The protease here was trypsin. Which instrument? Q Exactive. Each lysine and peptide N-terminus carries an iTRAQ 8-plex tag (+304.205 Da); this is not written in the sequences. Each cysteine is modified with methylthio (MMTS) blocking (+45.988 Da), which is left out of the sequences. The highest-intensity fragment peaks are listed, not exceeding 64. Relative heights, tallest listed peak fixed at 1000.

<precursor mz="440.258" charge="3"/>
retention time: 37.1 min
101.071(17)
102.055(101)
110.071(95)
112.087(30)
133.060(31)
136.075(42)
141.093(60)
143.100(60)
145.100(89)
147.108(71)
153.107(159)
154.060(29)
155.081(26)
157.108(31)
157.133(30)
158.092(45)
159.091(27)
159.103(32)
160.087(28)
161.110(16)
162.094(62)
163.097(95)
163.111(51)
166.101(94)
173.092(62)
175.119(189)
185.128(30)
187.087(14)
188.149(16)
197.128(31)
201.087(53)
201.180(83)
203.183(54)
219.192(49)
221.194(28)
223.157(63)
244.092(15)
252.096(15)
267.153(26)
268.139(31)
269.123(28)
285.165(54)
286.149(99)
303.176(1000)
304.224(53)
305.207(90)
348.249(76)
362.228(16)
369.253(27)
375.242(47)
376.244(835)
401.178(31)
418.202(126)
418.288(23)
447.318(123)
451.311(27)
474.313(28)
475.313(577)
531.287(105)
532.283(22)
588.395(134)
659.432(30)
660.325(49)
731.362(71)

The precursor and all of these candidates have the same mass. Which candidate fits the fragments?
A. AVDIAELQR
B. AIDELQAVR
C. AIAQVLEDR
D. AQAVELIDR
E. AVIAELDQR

AVIAELDQR, listed as E. Count the b and y ions that match: 4 for A, 2 for B, 3 for C, 2 for D and 10 for E.

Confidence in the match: 99%
Identified fragments: Q immonium 101.071, E immonium 102.055, R-NH3 immonium 112.087, y1-H2O 157.108, internal IA-CO 157.133, y1-NH3 158.092, internal AE-CO 173.092, y1 175.119, internal IA 185.128, internal AE 201.087, internal DQ 244.092, y2-H2O 285.165, y2-NH3 286.149, y2 303.176, tag ion 305.207, a1 348.249, b1 376.244, y3-NH3 401.178, y3 418.202, a2 447.318, b2 475.313, y4 531.287, b3 588.395, b4 659.432, y5 660.325, y6 731.362